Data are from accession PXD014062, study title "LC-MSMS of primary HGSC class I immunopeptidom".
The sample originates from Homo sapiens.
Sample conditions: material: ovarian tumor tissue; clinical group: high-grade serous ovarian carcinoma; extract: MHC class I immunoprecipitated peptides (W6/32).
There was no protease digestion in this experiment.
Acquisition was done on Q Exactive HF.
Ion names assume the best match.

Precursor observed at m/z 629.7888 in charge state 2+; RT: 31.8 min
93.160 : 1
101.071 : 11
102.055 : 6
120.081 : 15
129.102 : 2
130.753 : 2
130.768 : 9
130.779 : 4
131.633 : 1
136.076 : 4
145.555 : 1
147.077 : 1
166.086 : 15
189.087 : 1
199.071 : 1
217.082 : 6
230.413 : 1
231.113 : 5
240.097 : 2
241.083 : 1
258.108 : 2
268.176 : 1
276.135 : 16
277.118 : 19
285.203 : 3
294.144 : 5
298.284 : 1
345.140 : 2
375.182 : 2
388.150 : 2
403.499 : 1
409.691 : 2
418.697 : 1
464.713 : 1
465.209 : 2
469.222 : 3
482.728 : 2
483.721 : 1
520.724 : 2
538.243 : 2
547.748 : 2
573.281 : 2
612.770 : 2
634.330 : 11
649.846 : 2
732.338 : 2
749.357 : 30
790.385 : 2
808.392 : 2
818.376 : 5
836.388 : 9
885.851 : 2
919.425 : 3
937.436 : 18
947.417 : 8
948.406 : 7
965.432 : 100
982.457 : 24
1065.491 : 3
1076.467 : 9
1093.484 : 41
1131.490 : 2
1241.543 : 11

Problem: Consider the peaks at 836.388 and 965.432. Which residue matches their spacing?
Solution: A residue mass of 129.043, that of glutamate (E), matches the observed gap of 129.044.

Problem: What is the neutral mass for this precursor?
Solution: A neutral mass of 1257.563 Da follows from (m/z − 1.00728) × 2.

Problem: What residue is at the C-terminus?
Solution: It is phenylalanine (F).

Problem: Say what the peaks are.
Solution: {"166.086": "y1", "294.144": "y2", "285.203": "b2", "634.330": "b5", "749.357": "b6", "375.182": "b6++", "836.388": "b7", "418.697": "b7++", "965.432": "b8", "1093.484": "b9", "276.135": "y2-H2O", "277.118": "y2-NH3", "268.176": "b2-NH3", "818.376": "b7-H2O", "409.691": "b7-H2O++", "947.417": "b8-H2O", "948.406": "b8-NH3", "1076.467": "b9-NH3", "538.243": "b9-H2O++", "808.392": "a7", "937.436": "a8", "1065.491": "a9", "189.087": "internal SE-CO", "199.071": "internal SE-H2O", "217.082": "internal SE", "240.097": "internal EQ-H2O", "258.108": "internal EQ", "345.140": "internal SEQ", "101.071": "immonium Q", "102.055": "immonium E", "120.081": "immonium F", "136.076": "immonium Y"}

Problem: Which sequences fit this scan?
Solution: KRYGEDSEQF, 0.99

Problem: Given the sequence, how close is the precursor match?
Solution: Theoretical m/z 629.7886; mass error +0.4 ppm.

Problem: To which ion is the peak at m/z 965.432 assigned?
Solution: Assignment for m/z 965.432: b8, i.e. the first 8 residues (KRYGEDSE), charge 1+.